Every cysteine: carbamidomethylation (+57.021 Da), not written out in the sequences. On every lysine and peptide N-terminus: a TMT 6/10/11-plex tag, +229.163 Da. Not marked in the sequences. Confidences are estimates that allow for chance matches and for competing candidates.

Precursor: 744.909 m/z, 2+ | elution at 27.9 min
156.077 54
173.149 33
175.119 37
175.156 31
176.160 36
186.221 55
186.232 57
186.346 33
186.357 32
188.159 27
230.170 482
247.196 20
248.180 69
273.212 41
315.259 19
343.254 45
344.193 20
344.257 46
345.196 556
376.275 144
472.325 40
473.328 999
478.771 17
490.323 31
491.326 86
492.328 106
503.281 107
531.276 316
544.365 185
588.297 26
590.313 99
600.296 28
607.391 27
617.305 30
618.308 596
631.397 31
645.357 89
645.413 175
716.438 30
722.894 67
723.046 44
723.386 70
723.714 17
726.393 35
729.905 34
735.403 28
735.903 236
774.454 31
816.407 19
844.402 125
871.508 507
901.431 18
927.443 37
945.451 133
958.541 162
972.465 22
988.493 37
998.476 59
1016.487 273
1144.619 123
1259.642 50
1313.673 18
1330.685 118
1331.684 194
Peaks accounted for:
376.28: y1 +K
473.33: y2 +P
544.37: y3 +A
645.41: y4 +T
774.45: y5 +E
871.51: y6 +P
958.54: y7 +S
1144.62: y8 +W
345.20: b1 +D
531.28: b2 +W
618.31: b3 +S
844.40: b5 +PE
945.45: b6 +T
1016.49: b7 +A
600.30: b3-H2O
927.44: b6-H2O
998.48: b7-H2O
503.28: a2
590.31: a3
816.41: a5
988.49: a7
735.90: p-H2O++
230.17: intact tag
Likeliest peptide: DWSPETAPK
Probability correct: 0.99
Modifications: only the fixed ones | Formula: C62[13C]8H107N13[15N]2O20 | Matched intensity: 74% | Bonds covered: 8 of 8 | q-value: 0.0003 | Source protein: Hydroxyacid dehydrogenase (E8L03_11145, A0ABX6NIK8) | Position in protein: 147-155 | Protein's organism: Oceanidesulfovibrio marinus | Measured neutral mass: 1487.803 Da | Residues whose order the peaks leave open: none

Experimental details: Species: Oceanidesulfovibrio marinus. Sample details: run type: fraction series; strain: CS1; material: cells. The sample was digested using trypsin. The instrument was Q Exactive Plus, and the fragmentation method was HCD.